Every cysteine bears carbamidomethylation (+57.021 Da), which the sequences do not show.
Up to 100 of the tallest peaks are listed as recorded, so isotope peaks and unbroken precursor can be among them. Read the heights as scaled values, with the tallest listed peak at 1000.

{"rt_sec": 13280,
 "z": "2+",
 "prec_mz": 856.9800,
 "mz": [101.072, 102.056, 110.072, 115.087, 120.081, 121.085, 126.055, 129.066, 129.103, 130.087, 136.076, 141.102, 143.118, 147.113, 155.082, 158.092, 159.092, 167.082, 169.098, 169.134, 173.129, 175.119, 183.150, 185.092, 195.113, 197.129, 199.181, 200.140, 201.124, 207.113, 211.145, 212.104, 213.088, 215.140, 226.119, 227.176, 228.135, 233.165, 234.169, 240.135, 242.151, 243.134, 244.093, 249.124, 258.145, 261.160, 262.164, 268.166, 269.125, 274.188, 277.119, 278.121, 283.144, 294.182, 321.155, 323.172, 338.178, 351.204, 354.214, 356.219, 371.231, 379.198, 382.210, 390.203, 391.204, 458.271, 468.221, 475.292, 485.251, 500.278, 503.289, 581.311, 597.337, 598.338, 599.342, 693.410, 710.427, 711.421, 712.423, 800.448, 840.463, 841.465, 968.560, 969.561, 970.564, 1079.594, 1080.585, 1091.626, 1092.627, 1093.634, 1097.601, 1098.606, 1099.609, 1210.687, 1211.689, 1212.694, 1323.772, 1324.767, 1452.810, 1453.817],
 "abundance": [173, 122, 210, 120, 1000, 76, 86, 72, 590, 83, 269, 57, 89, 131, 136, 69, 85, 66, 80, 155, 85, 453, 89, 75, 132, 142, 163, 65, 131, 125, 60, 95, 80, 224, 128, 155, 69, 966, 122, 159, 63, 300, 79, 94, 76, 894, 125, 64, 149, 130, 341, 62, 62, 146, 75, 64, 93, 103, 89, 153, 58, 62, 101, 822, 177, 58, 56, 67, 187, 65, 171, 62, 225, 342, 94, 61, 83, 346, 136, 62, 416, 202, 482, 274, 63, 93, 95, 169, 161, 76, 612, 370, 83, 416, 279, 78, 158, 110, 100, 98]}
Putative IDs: {"LFELLEKEILFYR": "90%"}
Formula: C84H129N17O21; Theoretical neutral mass: 1711.9549 Da; Precursor error: -5.5 ppm; Bonds covered: 11 of 12; Protein: SWI/SNF-related matrix-associated actin-dependent regulator of chromatin subfamily A member 5 (SMARCA5, O60264); Protein positions: 781-793; Protein's organism: Homo sapiens; Order not fixed by the main ion series: F11-Y12
Ion assignments: y1 +R 175.119; y3 +FY 485.251; y4 +L 598.338; y5 +I 711.421; y6 +E 840.463; y7 +K 968.560; y8 +E 1097.601; y9 +L 1210.687; y10 +L 1323.772; y11 +E 1452.810; y12++ +F 800.448; b2 +LF 261.160; b3 +E 390.203; b4 +L 503.289; y1-NH3 158.092; y2-NH3 321.155; y3-NH3 468.221; y4-NH3 581.311; y8-H2O 1079.594; y8-NH3 1080.585; y9-NH3++ 597.337; a2 233.165; a4 475.292; int. LL-CO 199.181; int. EL-CO 215.140; int. LL 227.176; int. EK-H2O 240.135; int. EL 243.134; int. FE-CO 249.124; int. EK 258.145; int. FE 277.119; int. ELL 356.219; int. LEK 371.231; immonium E 102.056; immonium F 120.081; immonium Y 136.076; immonium F iso1 121.085; a2 iso1 234.169; b2 iso1 262.164; int. FE iso1 278.121; b3 iso1 391.204; y4 iso1 599.342; y5 iso1 712.423; y6 iso1 841.465; y7 iso1 969.561; y7 iso2 970.564; y8 iso1 1098.606; y8 iso2 1099.609; y9 iso1 1211.689; y9 iso2 1212.694; y10 iso1 1324.767; y11 iso1 1453.817

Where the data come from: Biological source: Homo sapiens. Experimental condition: material: peripheral blood mononuclear cells; treatment: inflammatory stimulation; extract: nuclear proteins; method: Q Exactive LC-MS/MS. The proteins underwent trypsin digestion. The peptide ions were fragmented by HCD.